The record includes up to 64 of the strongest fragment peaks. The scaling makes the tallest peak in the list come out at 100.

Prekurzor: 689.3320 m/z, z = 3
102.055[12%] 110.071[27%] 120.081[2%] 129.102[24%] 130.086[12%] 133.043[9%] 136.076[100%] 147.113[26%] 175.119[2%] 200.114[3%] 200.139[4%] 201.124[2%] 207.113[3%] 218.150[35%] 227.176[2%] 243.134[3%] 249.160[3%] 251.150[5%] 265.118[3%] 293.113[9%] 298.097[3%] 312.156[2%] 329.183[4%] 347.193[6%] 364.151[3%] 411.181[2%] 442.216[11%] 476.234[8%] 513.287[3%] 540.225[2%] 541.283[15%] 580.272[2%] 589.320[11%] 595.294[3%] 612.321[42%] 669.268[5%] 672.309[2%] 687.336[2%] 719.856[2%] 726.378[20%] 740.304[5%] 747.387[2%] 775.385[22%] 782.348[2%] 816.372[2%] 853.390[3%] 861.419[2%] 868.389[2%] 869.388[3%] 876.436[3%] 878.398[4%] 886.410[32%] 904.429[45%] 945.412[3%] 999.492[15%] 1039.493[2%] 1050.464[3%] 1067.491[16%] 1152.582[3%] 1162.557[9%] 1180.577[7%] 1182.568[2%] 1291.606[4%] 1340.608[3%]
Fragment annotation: 102.06 immonium E | 110.07 immonium H | 129.10 y1-18 | 130.09 y1-17 | 133.04 immonium C(cam) | 136.08 immonium Y | 147.11 y1 | 200.11 b1 | 200.14 y2-18 | 201.12 y2-17 | 218.15 y2 | 243.13 int LE | 251.15 int HL | 265.12 int YE-28 | 293.11 int YE | 298.10 int C(+57.02)H | 329.18 y3-18 | 347.19 y3 | 364.15 int AYE | 411.18 int LC(+57.02)H | 442.22 b3 | 476.23 y4 | 513.29 a4 | 540.23 int C(+57.02)HLE | 541.28 b4 | 580.27 y14^3+ | 589.32 y5 | 595.29 b5-17 | 612.32 b5 | 726.38 y6 | 747.39 a6 | 775.39 b6 | 869.39 y7-17 | 876.44 a7 | 886.41 y7 | 904.43 b7 | 999.49 y8 | 1039.49 a8 | 1050.46 b8-17 | 1067.49 b8 | 1152.58 a9 | 1162.56 y9 | 1180.58 b9 | 1291.61 y10 | 1340.61 b10
Leading candidate: (+43.01)-RQNVAYEYLC(+57.02)HLEEAK
Conf.: 0.99
PTMs: carbamylation on the N-terminus and carbamidomethylation on C10 | Elemental formula: C89H136N26O29S | Calculated mass: 2064.9687 Da | Precursor error: +2.6 ppm | Intensity explained: 92% | Backbone bonds with an ion: 15 of 15 | Protein's organism: Homo sapiens

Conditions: The origin of the sample is Homo sapiens. Sample conditions: clinical group: histologically normal; time: adult; material: monocytes; extract: basic reversed-phase peptide fractionation; method: basic reversed-phase fractionation, LTQ Orbitrap Velos; fraction: 04. Proteolysis: trypsin. Precursors were fragmented using HCD.